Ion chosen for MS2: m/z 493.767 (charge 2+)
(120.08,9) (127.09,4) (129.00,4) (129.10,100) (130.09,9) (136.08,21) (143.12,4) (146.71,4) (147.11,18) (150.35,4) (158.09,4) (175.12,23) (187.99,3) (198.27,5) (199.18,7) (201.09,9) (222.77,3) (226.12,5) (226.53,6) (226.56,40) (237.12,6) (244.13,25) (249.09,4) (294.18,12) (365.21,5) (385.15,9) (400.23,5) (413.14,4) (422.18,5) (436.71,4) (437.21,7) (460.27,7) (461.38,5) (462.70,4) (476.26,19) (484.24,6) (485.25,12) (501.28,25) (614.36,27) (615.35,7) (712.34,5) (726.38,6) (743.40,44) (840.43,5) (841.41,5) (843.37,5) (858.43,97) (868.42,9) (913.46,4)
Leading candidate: KDEITRPQ - 99%
Molecular formula: C41H71N13O15 | Intensity explained: 38% | Bonds covered: 6 of 7 | Source protein: Hydrogenase, Fe-only (Ferpe_0292, H9UA90) | Position in protein: 360-367 | Species: Fervidobacterium pennivorans | Measured neutral mass: 985.519 Da | Order not fixed by the main ion series: P7-Q8
Fragment ions: 400.23 = y3; 501.28 = y4; 614.36 = y5; 858.43 = y7; 244.13 = b2; 743.40 = b6; 841.41 = y7-NH3; 226.12 = b2-H2O; 726.38 = b6-NH3; 485.25 = p-NH3²⁺

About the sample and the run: The material is from Fervidobacterium pennivorans DSM 9078. Conditions of this sample: strain: DSM 9078; genome: CP003260. The digestion used trypsin. Data were collected on Orbitrap Exploris 480.